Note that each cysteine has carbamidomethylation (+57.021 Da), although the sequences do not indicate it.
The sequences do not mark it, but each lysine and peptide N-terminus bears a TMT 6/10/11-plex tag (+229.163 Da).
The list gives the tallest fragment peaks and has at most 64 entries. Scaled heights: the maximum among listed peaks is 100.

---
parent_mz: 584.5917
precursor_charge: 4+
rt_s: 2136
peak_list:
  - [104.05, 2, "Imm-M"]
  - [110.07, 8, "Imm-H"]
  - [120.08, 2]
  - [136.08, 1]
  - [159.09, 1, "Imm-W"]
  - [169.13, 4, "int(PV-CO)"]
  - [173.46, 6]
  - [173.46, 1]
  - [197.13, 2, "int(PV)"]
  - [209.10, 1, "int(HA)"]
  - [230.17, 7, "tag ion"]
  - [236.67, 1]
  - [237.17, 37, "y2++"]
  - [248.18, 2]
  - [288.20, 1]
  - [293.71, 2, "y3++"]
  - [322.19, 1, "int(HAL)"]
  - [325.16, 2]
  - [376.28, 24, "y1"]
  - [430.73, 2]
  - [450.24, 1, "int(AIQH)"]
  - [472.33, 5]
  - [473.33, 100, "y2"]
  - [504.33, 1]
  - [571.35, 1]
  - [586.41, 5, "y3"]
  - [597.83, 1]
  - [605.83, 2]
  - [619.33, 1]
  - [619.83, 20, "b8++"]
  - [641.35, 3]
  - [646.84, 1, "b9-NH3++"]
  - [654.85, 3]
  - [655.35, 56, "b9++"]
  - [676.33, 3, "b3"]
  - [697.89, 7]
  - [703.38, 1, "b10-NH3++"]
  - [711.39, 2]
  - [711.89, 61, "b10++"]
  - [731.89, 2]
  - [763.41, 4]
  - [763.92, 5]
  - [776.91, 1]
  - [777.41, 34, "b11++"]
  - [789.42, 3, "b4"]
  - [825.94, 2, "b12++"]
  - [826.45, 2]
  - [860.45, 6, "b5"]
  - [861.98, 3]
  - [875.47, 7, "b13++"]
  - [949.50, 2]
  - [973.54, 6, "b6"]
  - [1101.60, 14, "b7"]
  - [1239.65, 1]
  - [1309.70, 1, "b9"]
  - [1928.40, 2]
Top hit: MWEIAIQHALMPVIPK
Reliability: 99%
Alternative assignments: none close
Molecular formula: C104[13C]8H181N23[15N]2O24S2
Monoisotopic mass: 2334.3362 Da
Bond coverage: 13 of 15
Source protein: Serine/threonine-protein kinase D1 (PRKD1, Q15139)
Species: Homo sapiens
Precursor neutral mass: 2334.338 Da

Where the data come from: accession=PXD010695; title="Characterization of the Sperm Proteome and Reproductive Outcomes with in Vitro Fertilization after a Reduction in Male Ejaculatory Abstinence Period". This sample is of Homo sapiens origin. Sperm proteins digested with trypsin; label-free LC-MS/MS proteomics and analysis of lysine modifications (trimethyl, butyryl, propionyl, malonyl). The proteins underwent trypsin digestion. These are HCD spectra acquired on Orbitrap Fusion.